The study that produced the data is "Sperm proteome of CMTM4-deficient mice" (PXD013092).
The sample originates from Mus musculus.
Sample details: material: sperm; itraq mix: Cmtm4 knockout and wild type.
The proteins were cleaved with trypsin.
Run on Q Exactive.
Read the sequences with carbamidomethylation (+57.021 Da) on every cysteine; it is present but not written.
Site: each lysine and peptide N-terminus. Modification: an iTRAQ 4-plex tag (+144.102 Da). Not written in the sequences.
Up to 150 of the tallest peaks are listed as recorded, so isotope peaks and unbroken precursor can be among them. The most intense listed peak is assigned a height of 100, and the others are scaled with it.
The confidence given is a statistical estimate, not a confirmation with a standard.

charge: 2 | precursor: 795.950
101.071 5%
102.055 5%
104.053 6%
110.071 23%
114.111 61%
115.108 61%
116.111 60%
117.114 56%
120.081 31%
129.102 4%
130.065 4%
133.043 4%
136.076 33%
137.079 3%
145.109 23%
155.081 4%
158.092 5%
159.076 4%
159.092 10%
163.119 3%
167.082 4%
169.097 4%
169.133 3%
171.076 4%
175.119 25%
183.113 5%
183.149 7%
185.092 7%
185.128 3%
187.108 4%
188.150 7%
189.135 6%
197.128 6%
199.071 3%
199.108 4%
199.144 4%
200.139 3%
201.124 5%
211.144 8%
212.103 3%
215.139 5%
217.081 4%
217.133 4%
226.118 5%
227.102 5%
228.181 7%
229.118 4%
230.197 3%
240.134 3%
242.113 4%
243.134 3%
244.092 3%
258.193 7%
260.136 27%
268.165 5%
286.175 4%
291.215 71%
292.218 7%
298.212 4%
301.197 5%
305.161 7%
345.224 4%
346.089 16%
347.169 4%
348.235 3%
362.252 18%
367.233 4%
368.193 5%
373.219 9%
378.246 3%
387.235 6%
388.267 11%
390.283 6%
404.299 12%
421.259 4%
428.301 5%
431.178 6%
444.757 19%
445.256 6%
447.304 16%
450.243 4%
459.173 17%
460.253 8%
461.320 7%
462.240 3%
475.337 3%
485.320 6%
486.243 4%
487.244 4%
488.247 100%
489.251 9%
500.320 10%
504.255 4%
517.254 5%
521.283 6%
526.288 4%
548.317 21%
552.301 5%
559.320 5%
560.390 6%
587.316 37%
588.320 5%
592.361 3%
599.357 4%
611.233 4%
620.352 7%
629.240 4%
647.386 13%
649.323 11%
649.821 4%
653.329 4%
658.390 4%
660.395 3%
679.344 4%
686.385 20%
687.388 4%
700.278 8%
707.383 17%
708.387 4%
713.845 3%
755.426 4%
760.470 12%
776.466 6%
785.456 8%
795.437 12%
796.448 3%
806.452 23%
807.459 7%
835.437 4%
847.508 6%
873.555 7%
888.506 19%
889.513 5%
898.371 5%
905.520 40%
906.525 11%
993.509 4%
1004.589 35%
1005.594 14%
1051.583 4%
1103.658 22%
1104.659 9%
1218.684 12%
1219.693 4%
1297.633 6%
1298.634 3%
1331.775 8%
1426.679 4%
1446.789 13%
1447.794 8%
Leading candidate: DLDVVVVSVAGAFR
Certainty: 0.99
Also possible: nothing close
Share of listed intensity explained: 53% | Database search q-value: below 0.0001 | From protein: Atlastin-3 (Atl3, Q91YH5) | Precursor neutral mass: 1589.885 Da | Stretches of unproven order: G11-F13
Explained peaks: 114.111 reporter ion | 115.108 reporter ion | 116.111 reporter ion | 117.114 reporter ion | 120.081 imm(F) | 145.109 cleaved tag | 158.092 y1-NH3 | 169.097 internal VS-H2O | 175.119 y1 | 187.108 internal VS | 199.144 internal VV | 201.124 internal LD-CO | 229.118 internal LD | 260.136 b1 | 268.165 internal VVS-H2O | 286.175 internal VVS | 298.212 internal VVV | 305.161 y2-NH3 | 345.224 a2 | 347.169 internal AGAF | 373.219 b2 | 450.243 y4 | 460.253 a3 | 488.247 b3 | 489.251 b3 13C | 504.255 y5-NH3 | 521.283 y5 | 559.320 a4 | 587.316 b4 | 588.320 b4 13C | 620.352 y6 | 658.390 a5 | 686.385 b5 | 687.388 b5 13C | 707.383 y7 | 708.387 y7 13C | 785.456 b6 | 806.452 y8 | 807.459 y8 13C | 905.520 y9 | 906.525 y9 13C | 1004.589 y10 | 1005.594 y10 13C | 1103.658 y11 | 1104.659 y11 13C | 1218.684 y12 | 1219.693 y12 13C | 1331.775 y13